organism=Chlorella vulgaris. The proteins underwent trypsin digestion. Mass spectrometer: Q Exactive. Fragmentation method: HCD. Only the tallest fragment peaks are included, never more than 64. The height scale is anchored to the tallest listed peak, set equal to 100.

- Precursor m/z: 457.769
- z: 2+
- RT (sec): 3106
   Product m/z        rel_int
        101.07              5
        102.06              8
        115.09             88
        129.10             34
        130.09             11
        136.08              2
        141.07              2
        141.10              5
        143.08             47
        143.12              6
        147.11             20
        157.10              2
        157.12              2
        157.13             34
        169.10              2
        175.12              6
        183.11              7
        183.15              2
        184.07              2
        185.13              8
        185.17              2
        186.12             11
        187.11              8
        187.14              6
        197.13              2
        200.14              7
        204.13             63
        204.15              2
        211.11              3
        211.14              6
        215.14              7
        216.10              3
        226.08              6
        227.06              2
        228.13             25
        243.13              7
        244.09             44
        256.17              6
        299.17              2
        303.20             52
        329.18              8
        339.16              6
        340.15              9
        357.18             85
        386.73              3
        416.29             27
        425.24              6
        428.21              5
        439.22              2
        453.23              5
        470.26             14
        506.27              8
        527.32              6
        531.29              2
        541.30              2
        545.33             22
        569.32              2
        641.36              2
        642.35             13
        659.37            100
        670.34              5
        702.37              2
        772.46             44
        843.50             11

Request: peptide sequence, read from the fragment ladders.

The precursor's neutral mass is 913.523 Da, given m/z 457.769 and charge 2+.

y ladder (C-terminus first), start = water + proton (19.018):
y1 147.11: +128.09 = K
y2 204.13: +57.02 = G
y3 303.20: +99.07 = V
y4 416.29: +113.09 = L/I
y5 545.33: +129.04 = E
y6 659.37: +114.04 = N
y7 772.46: +113.09 = L/I
y8 843.50: +71.04 = A
Gap from the last y ion to MH+: 71.03 = A

For the b series, read from the N-terminus and start from a proton (1.007):
b2 143.08: +142.07 = tentatively A + A
b3 256.17: +113.09 = L/I

For the matched peptide, AAINELVGK, the calculated mass is 913.523 Da. Note that the steps do not separate L from I.

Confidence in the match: 99%
Peak assignments:
mz,ion
102.06,imm E
115.09,a2
129.10,y1-H2O
130.09,y1-NH3
143.08,b2
147.11,y1
157.10,int. VG
157.13,int. AI-CO
185.13,int. AI
186.12,y2-H2O
187.11,y2-NH3
200.14,int. IN-CO
204.13,y2
215.14,int. EL-CO
216.10,int. NE-CO
226.08,int. NE-H2O
228.13,int. IN
243.13,int. EL
244.09,int. NE
256.17,b3
299.17,int. AIN
303.20,y3
339.16,int. INE-H2O
357.18,int. INE
386.73,y7++
416.29,y4
428.21,int. AINE
470.26,int. INEL
527.32,y5-H2O
545.33,y5
641.36,y6-H2O
642.35,y6-NH3
659.37,y6
772.46,y7
843.50,y8